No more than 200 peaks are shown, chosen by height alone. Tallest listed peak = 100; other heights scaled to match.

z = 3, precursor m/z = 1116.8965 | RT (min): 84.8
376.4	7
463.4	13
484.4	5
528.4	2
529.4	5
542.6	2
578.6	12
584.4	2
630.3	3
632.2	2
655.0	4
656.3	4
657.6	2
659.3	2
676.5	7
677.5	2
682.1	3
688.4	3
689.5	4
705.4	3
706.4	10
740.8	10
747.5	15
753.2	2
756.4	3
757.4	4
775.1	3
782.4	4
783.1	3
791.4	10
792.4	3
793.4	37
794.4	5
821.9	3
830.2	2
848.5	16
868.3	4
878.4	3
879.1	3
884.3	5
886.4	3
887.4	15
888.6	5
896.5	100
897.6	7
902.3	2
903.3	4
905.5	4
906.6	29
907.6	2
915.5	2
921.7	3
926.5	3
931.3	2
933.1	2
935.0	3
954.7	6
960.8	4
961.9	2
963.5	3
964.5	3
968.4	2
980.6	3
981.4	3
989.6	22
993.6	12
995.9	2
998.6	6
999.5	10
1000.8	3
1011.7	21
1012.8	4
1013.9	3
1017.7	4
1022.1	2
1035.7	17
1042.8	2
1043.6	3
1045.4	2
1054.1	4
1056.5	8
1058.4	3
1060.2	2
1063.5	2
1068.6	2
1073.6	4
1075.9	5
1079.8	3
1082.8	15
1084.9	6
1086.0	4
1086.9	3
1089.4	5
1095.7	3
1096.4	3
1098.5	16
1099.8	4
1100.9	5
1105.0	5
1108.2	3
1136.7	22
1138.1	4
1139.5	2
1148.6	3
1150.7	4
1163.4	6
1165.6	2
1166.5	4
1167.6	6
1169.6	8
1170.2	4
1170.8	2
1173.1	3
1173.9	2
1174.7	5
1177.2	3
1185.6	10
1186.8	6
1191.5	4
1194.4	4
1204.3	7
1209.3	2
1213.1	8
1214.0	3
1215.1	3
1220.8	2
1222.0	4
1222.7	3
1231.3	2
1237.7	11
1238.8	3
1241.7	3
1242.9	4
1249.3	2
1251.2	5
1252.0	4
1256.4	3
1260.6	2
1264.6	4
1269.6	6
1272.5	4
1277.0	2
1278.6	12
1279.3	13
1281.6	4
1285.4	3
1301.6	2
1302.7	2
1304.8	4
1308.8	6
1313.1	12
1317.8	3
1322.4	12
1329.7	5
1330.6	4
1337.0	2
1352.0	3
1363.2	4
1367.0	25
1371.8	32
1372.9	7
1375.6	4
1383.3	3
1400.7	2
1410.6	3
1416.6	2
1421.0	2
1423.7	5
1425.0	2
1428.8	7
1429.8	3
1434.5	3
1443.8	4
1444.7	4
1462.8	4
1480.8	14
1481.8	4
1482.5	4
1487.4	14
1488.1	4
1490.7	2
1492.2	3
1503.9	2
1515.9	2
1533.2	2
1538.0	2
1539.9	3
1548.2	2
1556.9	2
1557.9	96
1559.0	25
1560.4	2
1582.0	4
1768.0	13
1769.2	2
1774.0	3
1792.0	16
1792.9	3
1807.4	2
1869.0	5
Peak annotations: 376.4: y1, 463.4: y2, 529.4: b3, 578.6: y3, 676.5: b4, 677.5: b4 13C, 706.4: y4, 740.8: y12(2+), 747.5: b5, 791.4: y13(2+), 793.4: y5, 794.4: y5 13C, 896.5: y15(2+), 906.6: y6, 907.6: y6 13C, 989.6: y17(2+), 993.6: b7-18, 1011.7: b7, 1012.8: b7 13C, 1035.7: y7, 1056.5: b19(2+), 1082.8: y19(2+), 1136.7: y8, 1185.6: b9, 1186.8: b9 13C, 1237.7: y9, 1238.8: y9 13C, 1278.6: b23(2+), 1308.8: y10, 1322.4: b24(2+), 1371.8: b11, 1372.9: b11 13C, 1423.7: y11, 1428.8: b12, 1429.8: b12 13C, 1480.8: y12, 1481.8: y12 13C, 1487.4: b27(2+), 1539.9: b13-18, 1557.9: b13, 1559.0: b13 13C, 1582.0: y13, 1768.0: b15, 1769.2: b15 13C, 1792.0: y15, 1792.9: y15 13C, 1869.0: b16
Peptide: [TMT6plex]-ISVFATYSSGEGEPLTGDATTELSQDSK[TMT6plex]
Certainty: almost certain, 99%
Elemental formula: C139[13C]8H232N32[15N]2O54 | Theoretical neutral mass: 3347.6662 Da | Precursor error: +0.4 ppm | Intensity explained: 54% | Bond coverage: 21 of 27 | Source protein: Collagen alpha-1(XII) chain (COL12A1, Q99715)

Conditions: Biological source: Homo sapiens. The sample was digested using trypsin. Fragmentation: CID; instrument: Orbitrap Fusion Lumos. Fragment tolerance: 0.5 m/z.